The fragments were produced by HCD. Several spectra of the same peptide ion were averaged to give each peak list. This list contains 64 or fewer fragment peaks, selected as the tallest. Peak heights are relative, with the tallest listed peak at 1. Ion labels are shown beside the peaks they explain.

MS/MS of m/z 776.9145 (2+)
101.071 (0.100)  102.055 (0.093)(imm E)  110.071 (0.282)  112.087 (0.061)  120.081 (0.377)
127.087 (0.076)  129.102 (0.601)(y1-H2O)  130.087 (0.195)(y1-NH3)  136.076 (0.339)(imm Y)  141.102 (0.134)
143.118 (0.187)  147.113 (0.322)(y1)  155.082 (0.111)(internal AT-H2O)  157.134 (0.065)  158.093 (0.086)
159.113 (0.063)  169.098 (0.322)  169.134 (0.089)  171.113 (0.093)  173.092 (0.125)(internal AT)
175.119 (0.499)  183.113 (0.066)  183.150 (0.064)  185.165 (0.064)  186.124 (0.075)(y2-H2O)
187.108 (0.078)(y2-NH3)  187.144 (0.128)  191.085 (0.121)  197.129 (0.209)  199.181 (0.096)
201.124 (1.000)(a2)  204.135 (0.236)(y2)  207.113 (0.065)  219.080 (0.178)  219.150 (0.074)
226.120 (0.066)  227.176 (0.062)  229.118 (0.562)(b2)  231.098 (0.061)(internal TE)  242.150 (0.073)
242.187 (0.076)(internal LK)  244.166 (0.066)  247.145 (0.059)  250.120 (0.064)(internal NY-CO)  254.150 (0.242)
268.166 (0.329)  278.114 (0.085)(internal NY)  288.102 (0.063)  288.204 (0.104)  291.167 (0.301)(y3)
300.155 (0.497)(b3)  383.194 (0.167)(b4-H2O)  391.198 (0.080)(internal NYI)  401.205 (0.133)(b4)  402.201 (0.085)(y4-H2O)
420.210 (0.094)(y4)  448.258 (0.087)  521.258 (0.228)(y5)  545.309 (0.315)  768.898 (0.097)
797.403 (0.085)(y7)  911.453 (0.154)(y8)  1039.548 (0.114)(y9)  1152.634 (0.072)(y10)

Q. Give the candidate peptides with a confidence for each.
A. DIATLKNYITESGK (confidence 99%)